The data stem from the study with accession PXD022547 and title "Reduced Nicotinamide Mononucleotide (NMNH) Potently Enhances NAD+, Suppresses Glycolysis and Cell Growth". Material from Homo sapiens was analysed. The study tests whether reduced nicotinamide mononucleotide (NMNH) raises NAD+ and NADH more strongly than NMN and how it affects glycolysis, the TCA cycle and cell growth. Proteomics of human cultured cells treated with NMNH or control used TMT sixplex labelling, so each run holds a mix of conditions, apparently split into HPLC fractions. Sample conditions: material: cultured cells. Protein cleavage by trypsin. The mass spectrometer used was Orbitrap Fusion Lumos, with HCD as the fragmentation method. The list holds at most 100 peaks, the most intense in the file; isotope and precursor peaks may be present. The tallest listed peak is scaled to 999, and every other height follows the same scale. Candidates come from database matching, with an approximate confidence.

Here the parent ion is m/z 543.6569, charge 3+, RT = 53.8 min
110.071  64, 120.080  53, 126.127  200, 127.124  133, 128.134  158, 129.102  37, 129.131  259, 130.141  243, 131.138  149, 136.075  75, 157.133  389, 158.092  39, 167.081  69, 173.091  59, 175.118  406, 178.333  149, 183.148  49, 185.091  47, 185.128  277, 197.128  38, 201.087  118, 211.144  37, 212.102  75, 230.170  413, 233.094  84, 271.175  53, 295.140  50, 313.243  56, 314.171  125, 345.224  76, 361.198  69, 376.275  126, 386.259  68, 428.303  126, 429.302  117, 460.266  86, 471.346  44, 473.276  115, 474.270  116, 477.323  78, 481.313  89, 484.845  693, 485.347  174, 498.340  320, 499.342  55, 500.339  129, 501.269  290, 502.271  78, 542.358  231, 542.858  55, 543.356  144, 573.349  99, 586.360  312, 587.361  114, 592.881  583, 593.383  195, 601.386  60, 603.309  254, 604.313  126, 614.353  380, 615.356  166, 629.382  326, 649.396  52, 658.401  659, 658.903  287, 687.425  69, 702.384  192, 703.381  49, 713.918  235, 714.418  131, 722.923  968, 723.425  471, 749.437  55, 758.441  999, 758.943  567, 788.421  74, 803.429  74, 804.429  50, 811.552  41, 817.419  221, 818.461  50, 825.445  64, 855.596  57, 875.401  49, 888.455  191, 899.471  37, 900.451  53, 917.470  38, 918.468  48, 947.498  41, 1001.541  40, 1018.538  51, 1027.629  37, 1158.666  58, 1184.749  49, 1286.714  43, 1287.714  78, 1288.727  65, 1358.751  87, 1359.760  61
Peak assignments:
mz,ion
175.118,y1
498.340,y4
855.596,y5
428.303,y5 2+
484.845,y6 2+
1184.749,y8
592.881,y8 2+
658.401,y9 2+
722.923,y10 2+
758.441,y11 2+
185.128,b2
314.171,b3
158.092,y1-NH3
271.175,y2-NH3
481.313,y4-NH3
649.396,y9-H2O 2+
713.918,y10-H2O 2+
749.437,y11-H2O 2+
157.133,a2
173.091,internal AE-CO
183.148,internal PI-CO
201.087,internal AE
211.144,internal PI
233.094,internal MT
471.346,internal IK[TMT6plex]
687.425,internal TDIK[TMT6plex]
230.170,whole tag
126.127,reporter ion
127.124,reporter ion
128.134,reporter ion
129.131,reporter ion
130.141,reporter ion
131.138,reporter ion
485.347,y6 2+ isotope
499.342,y4 isotope
593.383,y8 2+ isotope
658.903,y9 2+ isotope
714.418,y10-H2O 2+ isotope
723.425,y10 2+ isotope
758.943,y11 2+ isotope
Leading candidate: IAEMTDIK[TMT6plex]PILR [99%]
Mods: a TMT 6/10/11-plex tag on K8
Calculated mass: 1627.9534 Da
Mass error: -2.8 ppm
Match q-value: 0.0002
From protein: Presequence protease, mitochondrial (PITRM1, Q5JRX3)
Residues: 752-763
Species: Homo sapiens
Measured neutral mass: 1627.949 Da
Order taken from the database: T5-D6, P9-L11